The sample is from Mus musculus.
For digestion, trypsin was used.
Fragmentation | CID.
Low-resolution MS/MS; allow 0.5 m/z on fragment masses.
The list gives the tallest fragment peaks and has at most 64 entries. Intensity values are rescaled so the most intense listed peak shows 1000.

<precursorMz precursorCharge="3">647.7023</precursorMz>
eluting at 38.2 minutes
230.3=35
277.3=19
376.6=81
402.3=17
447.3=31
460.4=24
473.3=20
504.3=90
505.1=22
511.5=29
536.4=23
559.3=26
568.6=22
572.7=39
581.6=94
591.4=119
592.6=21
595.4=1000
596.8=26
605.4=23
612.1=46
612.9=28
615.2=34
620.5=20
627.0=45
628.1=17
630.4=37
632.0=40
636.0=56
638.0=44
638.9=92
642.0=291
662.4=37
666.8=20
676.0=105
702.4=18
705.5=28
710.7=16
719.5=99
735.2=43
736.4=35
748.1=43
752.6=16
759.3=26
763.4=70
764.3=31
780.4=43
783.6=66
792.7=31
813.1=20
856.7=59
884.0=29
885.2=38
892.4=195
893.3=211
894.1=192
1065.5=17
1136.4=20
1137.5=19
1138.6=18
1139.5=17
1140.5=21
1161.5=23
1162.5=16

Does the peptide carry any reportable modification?
Yes. What should be reported: a TMT 6/10/11-plex tag on the N-terminus and a TMT 6/10/11-plex tag on K16.

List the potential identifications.
[TMT6plex]-SRPPLPGSGGSQSGAK[TMT6plex]
ID confidence: 99%
Also possible: none

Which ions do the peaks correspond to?
642.0 = prec-H2O+++, 591.4 = y4+, 676.0 = b12++, 719.5 = y5+ or b13++, 581.6 = y11++, 504.3 = y3+ or y9++, 376.6 = y1+, 783.6 = b15++, 612.1 = b11++, 638.0 = y12++, 748.1 = b14++, 780.4 = b5+, 735.2 = y14++, 447.3 = y2+, 511.5 = b8++, 1161.5 = y11+, 568.6 = b10++, 813.1 = y15++, 473.3 = b2+, 1162.5 = y11+ isotope

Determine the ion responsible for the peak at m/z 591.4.
The peak at m/z 591.4 is the ion y4+, which here means the last 4 residues (SGAK), charge 1+.

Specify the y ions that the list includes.
y1, y2, y4, y11, y12, y14 and y15.

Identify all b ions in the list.
b2, b5, b8, b10, b11, b12, b14 and b15.